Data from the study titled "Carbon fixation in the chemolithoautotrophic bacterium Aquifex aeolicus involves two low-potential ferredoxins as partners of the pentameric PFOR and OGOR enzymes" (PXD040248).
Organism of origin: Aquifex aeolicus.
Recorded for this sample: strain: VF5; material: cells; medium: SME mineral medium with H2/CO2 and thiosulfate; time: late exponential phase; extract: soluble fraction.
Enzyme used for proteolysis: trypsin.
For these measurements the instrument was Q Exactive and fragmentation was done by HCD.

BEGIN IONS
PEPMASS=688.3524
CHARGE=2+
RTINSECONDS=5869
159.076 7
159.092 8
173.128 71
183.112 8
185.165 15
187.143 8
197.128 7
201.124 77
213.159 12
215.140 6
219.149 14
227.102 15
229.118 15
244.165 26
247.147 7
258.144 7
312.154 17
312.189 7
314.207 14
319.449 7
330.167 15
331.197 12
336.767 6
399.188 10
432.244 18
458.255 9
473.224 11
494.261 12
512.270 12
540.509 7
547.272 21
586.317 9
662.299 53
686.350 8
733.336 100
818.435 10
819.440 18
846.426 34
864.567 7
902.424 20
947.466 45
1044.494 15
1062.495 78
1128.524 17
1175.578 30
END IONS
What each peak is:
244.17 y2
331.20 y3
432.24 y4
547.27 y5
662.30 y6
733.34 y7
846.43 y8
947.47 y9
1062.50 y10
1175.58 y11
201.12 b2
314.21 b3
183.11 b2-H2O
512.27 b5-H2O
173.13 a2
187.14 internal-TL-CO
197.13 internal-TL-H2O
215.14 internal-TL
229.12 internal-ID
312.15 internal-IDT-H2O
330.17 internal-IDT
Leading candidate: SLIDTLAN(+0.98)DTSPK
Certainty: high
Formula: C58H98N14O24 | Bond coverage: 10 of 12 | Protein: DNA-directed RNA polymerase subunit beta (rpoB, O67762) | Location: 351-363 | Protein's organism: Aquifex aeolicus | Order not fixed by the main ion series: S1-L2, P12-K13